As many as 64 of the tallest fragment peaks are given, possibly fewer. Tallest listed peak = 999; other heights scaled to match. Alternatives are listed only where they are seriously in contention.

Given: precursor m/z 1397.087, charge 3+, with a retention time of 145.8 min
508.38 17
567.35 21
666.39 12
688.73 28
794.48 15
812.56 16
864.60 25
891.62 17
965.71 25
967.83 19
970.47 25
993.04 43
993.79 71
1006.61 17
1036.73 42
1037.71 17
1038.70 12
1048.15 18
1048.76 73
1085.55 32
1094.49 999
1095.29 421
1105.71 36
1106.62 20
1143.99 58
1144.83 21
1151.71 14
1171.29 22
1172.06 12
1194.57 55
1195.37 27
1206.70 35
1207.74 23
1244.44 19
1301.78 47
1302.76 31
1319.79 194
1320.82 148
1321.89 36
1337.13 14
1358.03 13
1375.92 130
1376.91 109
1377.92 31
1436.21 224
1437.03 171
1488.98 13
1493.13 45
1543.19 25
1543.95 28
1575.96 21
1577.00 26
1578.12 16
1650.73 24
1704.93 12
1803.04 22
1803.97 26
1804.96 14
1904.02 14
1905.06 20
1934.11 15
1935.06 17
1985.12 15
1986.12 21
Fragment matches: y6 864.60 | y7 965.71 | y8 1036.73 | y11 1375.92 | y11²⁺ 688.73 | y12 1488.98 | y13 1575.96 | y17 1934.11 | y20²⁺ 1094.49 | y21²⁺ 1143.99 | y27²⁺ 1436.21 | y29²⁺ 1543.19 | b6 891.62 | b7 1006.61 | b8 1105.71 | b9 1206.70 | b10 1319.79 | b15 1803.04 | b10-H2O 1301.78 | y8+i 1037.71 | b8+i 1106.62 | b9+i 1207.74 | b10-H2O+i 1302.76 | b10+i 1320.82 | y11+i 1376.91 | y13+i 1577.00 | b15+i 1803.97 | y17+i 1935.06
Sequence: (tmtpro)-GEETGIDVTLPTGEVTVPGVSGDVSLPEIATGGLEGK(tmtpro)
Estimated probability: 90%
Formula: C170[13C]14H304N40[15N]4O65; Calculated mass: 4188.2186 Da; Backbone bonds with an ion: 15 of 36; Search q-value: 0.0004; Source protein: Neuroblast differentiation-associated protein AHNAK (AHNAK, Q09666); Location: 446-482; Species: Homo sapiens; Order not shown by the fragments: G1-I6, P11-V15, P18-V20, S21-V24, P27-I29, G32-K37

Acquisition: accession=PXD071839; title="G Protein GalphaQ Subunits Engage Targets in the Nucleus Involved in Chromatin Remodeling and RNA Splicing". The sample was sourced from Homo sapiens. Recorded for this sample: strain: HEK293A; material: cells; extract: streptavidin pulldown of biotinylated proteins; multiplexed conditions: Galphaq(Q209L)-TurboID, Galphaq(wild type)-TurboID, TurboID-CaaX control. Proteolysis was carried out with trypsin. MS2 spectra: CID, acquired on Orbitrap Fusion. Fragments were measured at unit resolution, so match them within 0.5 m/z.